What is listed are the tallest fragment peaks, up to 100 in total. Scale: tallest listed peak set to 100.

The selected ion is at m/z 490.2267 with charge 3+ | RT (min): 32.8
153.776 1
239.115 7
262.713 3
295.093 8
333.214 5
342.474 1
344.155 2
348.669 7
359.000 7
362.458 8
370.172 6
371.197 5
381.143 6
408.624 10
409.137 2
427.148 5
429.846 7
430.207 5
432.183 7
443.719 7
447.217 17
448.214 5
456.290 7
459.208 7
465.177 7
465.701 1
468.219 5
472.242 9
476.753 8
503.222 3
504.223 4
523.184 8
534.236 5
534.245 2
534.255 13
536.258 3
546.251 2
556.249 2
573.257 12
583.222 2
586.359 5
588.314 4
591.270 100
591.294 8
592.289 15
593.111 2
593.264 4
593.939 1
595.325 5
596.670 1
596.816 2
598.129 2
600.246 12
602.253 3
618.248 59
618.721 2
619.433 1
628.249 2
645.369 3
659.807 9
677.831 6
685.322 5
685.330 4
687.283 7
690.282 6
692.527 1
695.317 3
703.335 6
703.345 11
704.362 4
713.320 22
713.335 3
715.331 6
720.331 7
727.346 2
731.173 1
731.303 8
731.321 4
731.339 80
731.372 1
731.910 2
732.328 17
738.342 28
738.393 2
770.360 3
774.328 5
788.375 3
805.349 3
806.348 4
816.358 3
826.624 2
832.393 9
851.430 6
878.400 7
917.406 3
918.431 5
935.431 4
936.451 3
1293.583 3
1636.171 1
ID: THTYDLFGSGGGEK
Reliability: 99%
Competing matches: none found
Mods: none; Chemical formula: C64H93N17O23; Explained intensity: 52%; Bonds covered: 7 of 13; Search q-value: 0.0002; Organism: Candidatus Lokiarchaeum
Marked peaks: 591.270 -> y7 | 731.339 -> b6 | 618.248 -> b5 | 738.342 -> y8 | 713.320 -> b6-H2O | 447.217 -> y5 | 534.255 -> y6 | 573.257 -> y7-H2O | 600.246 -> b5-H2O | 703.345 -> a6 | 878.400 -> b7 | 239.115 -> b2 | 459.208 -> b8-H2O++ | 720.331 -> y8-H2O | 851.430 -> y9 | 468.219 -> b8++ | 935.431 -> b8 | 917.406 -> b8-H2O | 503.222 -> b4 | 556.249 -> y11-H2O++

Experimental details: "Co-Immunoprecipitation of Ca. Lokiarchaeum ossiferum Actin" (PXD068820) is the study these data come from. Origin (species): Candidatus Lokiarchaeum ossiferum. The sample: material: formaldehyde-crosslinked cell lysate; treatment: anti-Lokiactin antibody pull-down; extract: immunoprecipitation, on-bead digest. Enzyme: trypsin. MS used: timsTOF HT.